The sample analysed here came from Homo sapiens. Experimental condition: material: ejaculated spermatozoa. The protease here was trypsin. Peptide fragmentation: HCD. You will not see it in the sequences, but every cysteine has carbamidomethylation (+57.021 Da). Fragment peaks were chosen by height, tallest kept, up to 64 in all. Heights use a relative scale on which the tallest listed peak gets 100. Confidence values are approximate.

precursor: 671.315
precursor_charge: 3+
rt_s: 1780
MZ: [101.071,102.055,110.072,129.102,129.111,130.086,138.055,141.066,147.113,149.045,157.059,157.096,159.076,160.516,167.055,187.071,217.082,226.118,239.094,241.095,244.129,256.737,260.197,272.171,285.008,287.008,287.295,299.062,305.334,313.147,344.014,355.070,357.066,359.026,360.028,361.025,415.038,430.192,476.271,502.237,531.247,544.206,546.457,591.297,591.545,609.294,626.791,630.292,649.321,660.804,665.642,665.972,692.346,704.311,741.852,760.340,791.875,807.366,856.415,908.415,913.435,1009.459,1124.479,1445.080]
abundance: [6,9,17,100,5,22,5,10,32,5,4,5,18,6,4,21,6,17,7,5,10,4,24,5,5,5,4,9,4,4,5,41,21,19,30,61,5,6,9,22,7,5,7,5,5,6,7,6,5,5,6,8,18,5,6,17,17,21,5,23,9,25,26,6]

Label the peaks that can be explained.
147.113 → y1 +K
260.197 → y2 +L
476.271 → y4 +SE
692.346 → y6 +SE
807.366 → y7 +D
908.415 → y8 +T
1009.459 → y9 +T
1124.479 → y10 +D
626.791 → y11^2+ +K
791.875 → y14^2+ +TTQ
913.435 → y16^2+ +DK
609.294 → y16^3+
187.071 → b2 +GE
430.192 → b4 +DK
531.247 → b5 +T
760.340 → b7 +TQ
502.237 → b9^2+ +KD
660.804 → b12^2+ +TTD
704.311 → b13^2+ +S
129.102 → y1-H2O
130.086 → y1-NH3
159.076 → a2
665.642 → p-NH3^3+
217.082 → int DT
244.129 → int DK
101.071 → Imm-Q
102.055 → Imm-E
665.972 → p-NH3^3+ 13C

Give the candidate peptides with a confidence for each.
GEDKTTQKDTTDSESELK
P(correct): 99%